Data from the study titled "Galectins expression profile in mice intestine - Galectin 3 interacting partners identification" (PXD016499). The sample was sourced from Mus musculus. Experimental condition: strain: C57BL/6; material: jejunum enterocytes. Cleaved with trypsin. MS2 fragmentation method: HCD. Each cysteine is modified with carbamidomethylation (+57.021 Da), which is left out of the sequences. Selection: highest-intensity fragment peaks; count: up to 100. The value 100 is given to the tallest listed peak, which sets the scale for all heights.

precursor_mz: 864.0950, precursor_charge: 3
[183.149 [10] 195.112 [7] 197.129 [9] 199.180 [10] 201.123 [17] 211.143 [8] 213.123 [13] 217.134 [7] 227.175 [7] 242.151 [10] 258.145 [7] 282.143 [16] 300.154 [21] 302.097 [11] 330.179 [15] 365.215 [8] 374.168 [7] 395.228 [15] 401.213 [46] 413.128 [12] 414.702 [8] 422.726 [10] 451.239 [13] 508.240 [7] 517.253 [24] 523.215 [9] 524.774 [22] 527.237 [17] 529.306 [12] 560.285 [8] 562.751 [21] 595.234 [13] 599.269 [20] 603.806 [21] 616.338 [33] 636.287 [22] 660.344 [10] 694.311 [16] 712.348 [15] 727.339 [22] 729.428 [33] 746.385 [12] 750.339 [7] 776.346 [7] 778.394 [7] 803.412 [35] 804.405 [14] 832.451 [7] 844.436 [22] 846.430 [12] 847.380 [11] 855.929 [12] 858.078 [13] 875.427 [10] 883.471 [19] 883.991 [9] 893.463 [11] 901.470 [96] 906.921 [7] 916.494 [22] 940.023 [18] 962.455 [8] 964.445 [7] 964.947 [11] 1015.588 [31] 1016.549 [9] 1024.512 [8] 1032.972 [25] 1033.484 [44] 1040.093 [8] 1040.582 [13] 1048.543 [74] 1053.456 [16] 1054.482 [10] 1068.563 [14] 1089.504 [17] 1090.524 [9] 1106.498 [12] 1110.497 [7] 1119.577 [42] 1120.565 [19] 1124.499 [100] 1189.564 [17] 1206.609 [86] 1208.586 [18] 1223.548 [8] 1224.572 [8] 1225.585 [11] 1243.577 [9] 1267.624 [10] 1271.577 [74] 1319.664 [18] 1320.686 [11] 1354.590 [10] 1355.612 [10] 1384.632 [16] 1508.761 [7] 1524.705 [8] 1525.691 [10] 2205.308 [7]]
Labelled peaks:
y3 +PER	401.213
y4 +K	529.306
y5 +S	616.338
y6 +L	729.428
y6²⁺	365.215
y7 +D	844.436
y7²⁺	422.726
y8 +G	901.470
y8²⁺	451.239
y9 +F	1048.543
y9²⁺	524.774
y10 +A	1119.577
y10²⁺	560.285
y11 +S	1206.609
y11²⁺	603.806
y12²⁺ +L	660.344
y16²⁺	906.921
y17²⁺ +D	964.445
y18²⁺ +H	1032.972
y19²⁺ +L	1089.504
y21²⁺ +SI	1189.564
b2 +[+42.0106]-VA	213.123
b3 +S	300.154
b7	778.394
b9 +DC	1053.456
b9²⁺	527.237
b10 +A	1124.499
b10²⁺	562.751
b11 +F	1271.577
b11²⁺	636.287
b12 +L	1384.632
b22²⁺	1208.586
y8-H2O	883.471
b2-H2O	195.112
b3-H2O	282.143
b4-H2O	395.228
b8-H2O	875.427
b10-H2O	1106.498
b13-H2O²⁺	727.339
b14-H2O	1524.705
a11	1243.577
precursor-H2O³⁺	858.078
int IL-CO	199.180
int SI	201.123
int IL	227.175
y17²⁺ isotope	964.947
First choice: [+42.0106]-VASILHDDCAFLSAFGDLSKPER (0.45); else other (0.55)